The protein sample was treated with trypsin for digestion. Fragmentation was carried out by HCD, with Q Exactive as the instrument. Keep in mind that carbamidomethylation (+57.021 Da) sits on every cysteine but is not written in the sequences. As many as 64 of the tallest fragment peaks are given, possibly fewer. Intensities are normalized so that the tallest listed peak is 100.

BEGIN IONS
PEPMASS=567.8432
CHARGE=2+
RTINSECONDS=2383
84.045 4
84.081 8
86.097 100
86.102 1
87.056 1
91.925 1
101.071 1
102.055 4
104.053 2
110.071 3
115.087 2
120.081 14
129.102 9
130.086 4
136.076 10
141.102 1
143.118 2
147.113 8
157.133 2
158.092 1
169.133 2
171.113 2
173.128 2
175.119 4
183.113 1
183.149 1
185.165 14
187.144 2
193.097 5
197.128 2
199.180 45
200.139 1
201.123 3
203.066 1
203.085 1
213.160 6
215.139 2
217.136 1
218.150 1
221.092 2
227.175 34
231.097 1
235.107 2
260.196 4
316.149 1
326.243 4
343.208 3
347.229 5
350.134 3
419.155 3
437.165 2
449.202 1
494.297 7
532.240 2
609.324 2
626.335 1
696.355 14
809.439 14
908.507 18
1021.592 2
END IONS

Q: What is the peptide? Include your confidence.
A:
#1 LLVISDFSLK	very strong

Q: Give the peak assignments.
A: 84.081: K-NH3 immonium | 86.097: L/I immonium | 120.081: F immonium | 129.102: y1-H2O | 130.086: y1-NH3 | 147.113: y1 | 173.128: IS-CO internal | 183.113: IS-H2O internal | 185.165: LV-CO internal | 199.180: a2 | 201.123: IS internal | 203.066: SD internal | 213.160: LV internal | 227.175: b2 | 235.107: FS internal | 260.196: y2 | 316.149: ISD internal | 326.243: b3 | 347.229: y3 | 350.134: SDF internal | 437.165: SDFS internal | 494.297: y4 | 609.324: y5 | 696.355: y6 | 809.439: y7 | 908.507: y8 | 1021.592: y9

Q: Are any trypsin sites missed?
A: No, none.

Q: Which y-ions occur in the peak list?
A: y1, y2, y3, y4, y5, y6, y7, y8 and y9.

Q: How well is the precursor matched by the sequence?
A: The deviation from the calculated m/z of 567.8421 is +2.0 ppm.

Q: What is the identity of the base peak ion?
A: m/z 86.097 represents L/I immonium, namely the immonium ion of leucine or isoleucine.